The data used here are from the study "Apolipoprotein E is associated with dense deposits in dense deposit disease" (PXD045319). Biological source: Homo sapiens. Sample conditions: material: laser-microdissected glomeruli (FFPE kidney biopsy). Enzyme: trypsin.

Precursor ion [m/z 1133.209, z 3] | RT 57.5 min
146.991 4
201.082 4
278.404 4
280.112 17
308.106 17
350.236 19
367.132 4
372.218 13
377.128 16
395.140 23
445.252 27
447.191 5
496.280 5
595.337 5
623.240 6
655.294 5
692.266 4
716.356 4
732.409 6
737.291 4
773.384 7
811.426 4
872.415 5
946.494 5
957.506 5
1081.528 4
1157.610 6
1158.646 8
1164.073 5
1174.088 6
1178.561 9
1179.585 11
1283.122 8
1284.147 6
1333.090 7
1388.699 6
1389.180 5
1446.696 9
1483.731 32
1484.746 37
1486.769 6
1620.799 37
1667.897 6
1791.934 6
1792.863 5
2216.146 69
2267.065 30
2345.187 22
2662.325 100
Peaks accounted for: a(2) = 280.112, b(2) = 308.106, b(3)-H2O = 377.128, b(3) = 395.140, y(4) = 445.252, PEVVAV internal = 595.337, b(5) = 623.240, y(7) = 716.356, b(6) = 737.291, y(8) = 773.384, y(10) = 957.506, y(12) = 1157.610, y(24)-NH3^2 = 1164.073, b(26)-NH3^2 = 1333.090, y(16) = 1483.731, y(16) 13C = 1484.746, y(17) = 1620.799
Interpretation: C[+57.0215]FSIDNPGYEPEVVAVHPGGDTVAIGGVDGNVR
Conf.: strong
Mods: carbamidomethylation on C1
Elemental formula: C147H225N41O50S
Theoretical neutral mass: 3396.6045 Da
Matched intensity: 39%
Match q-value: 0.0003
Source protein: WD repeat-containing protein 1 (WDR1, O75083)
Order not shown by the fragments: C1-F2, I4-D5, P7-V16, P18-D21, T22-V23, A24-I25, G27-D29, G30-R33